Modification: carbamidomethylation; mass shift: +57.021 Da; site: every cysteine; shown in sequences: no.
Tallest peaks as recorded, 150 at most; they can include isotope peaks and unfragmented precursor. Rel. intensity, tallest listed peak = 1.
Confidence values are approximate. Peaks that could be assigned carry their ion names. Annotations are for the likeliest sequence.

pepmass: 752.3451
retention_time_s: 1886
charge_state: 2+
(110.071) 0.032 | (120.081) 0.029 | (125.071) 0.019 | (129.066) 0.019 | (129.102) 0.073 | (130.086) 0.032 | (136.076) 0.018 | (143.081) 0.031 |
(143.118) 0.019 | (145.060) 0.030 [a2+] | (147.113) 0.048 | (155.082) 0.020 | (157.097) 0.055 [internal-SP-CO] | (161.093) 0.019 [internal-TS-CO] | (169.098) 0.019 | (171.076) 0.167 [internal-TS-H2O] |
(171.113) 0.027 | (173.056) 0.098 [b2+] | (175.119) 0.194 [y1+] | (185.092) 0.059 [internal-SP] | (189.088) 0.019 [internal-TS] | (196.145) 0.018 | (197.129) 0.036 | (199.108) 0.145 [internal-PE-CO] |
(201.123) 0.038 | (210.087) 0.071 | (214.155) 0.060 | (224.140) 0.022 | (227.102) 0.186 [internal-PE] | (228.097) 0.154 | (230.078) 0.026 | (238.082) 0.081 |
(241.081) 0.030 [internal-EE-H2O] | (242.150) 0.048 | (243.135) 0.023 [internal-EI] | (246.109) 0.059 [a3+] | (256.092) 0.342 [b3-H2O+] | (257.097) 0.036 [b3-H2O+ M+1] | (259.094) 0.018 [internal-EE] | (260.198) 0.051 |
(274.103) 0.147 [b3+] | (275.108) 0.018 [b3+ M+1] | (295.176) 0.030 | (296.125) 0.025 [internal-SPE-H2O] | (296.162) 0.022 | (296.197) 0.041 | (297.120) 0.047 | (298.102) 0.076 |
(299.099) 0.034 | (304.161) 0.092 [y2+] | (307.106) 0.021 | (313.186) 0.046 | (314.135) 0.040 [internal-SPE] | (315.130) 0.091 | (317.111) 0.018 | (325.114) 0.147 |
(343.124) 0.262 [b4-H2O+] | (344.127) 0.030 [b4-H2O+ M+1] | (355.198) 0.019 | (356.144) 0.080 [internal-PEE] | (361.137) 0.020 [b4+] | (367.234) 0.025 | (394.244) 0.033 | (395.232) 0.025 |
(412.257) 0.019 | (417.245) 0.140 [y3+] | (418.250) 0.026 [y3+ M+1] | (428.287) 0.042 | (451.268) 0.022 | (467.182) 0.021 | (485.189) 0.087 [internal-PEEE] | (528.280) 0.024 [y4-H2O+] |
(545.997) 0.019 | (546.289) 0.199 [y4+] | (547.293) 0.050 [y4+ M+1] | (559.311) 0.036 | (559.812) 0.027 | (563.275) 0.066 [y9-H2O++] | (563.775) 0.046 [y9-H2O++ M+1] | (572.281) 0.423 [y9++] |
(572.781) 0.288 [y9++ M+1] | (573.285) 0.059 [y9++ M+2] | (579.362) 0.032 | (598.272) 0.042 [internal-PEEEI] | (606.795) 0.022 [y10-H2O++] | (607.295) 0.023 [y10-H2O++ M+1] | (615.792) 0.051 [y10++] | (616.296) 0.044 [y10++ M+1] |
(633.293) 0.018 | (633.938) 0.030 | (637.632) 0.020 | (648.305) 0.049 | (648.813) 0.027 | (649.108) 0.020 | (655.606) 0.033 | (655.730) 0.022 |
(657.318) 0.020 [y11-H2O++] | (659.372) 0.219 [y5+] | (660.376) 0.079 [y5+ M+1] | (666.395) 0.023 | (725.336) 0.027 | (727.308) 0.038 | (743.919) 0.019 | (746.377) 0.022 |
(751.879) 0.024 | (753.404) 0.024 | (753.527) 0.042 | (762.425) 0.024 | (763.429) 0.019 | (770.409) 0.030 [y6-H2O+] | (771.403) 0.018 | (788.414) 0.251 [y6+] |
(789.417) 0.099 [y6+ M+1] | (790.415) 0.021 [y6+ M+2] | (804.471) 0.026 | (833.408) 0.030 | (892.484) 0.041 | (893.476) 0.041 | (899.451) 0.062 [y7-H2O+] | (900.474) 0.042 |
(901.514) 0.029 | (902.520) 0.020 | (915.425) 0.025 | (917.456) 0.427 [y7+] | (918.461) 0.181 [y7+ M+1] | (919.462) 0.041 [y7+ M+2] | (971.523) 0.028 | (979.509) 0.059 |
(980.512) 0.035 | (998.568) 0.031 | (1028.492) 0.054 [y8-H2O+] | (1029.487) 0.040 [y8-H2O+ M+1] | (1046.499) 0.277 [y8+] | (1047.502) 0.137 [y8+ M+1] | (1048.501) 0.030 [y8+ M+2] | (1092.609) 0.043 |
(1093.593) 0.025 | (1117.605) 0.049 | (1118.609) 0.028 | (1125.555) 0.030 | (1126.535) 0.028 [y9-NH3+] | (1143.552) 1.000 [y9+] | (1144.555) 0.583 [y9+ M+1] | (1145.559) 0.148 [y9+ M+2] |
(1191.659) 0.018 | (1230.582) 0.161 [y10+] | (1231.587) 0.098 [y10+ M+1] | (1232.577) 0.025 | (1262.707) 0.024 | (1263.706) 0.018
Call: DGTSPEEEIEIER
Confidence in the match: firm, 99%
Formula: C61H98N16O28 | Calculated monoisotopic mass: 1502.6736 Da | Intensity explained: 72% | Organism: Homo sapiens | Observed mass: 1502.676 Da | Stretches of unproven order: D1-G2

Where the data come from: The material is from Homo sapiens. Proteolysis: trypsin. Run on Q Exactive HF, fragmented with HCD.